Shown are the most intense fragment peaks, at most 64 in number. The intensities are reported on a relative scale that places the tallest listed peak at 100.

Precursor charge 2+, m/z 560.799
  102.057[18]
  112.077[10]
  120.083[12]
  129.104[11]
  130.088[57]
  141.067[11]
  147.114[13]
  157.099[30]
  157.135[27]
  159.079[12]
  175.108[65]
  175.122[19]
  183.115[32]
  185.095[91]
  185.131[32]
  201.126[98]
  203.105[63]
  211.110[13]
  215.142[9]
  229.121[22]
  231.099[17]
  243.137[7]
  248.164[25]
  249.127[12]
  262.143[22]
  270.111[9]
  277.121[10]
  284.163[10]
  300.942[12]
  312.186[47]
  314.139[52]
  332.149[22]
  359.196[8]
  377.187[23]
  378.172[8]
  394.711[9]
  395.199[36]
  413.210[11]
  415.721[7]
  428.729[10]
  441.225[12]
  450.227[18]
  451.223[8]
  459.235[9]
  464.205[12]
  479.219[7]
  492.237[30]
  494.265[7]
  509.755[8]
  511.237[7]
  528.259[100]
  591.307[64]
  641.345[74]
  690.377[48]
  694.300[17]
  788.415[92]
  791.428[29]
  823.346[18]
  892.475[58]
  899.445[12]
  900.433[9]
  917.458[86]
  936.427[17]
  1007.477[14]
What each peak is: 147.11 -> y_1 +K; 248.16 -> y_2 +T; 492.24 -> y_4 +DE; 591.31 -> y_5 +V; 690.38 -> y_6 +V; 791.43 -> y_7 +T; 892.48 -> y_8 +T; 229.12 -> b_2 +EV; 129.10 -> y_1-H2O; 130.09 -> y_1-NH3; 359.20 -> y_3-H2O; 211.11 -> b_2-H2O; 413.21 -> b_4-H2O; 102.06 -> a_1; 201.13 -> a_2
Putative peptide: EVTTVVDETK (very strong)
Elemental formula: C47H81N11O20 | Intensity explained: 29% | Bond coverage: 7 of 9
Another precursor seems to contribute: TTEFLSEHR (2+, m/z 560.28): 175.12 -> y_1; 203.11 -> b_2; 332.15 -> b_3; 441.23 -> y_3; 479.22 -> b_4; 528.26 -> y_4; 641.35 -> y_5; 788.42 -> y_6; 917.46 -> y_7

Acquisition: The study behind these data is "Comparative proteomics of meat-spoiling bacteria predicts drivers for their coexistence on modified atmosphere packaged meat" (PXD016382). The sample: material: bacterial cells; medium: meat simulation medium; time: exponential growth phase. Cleavage enzyme: trypsin. The spectra come from Q Exactive HF-X, and fragmentation was by HCD.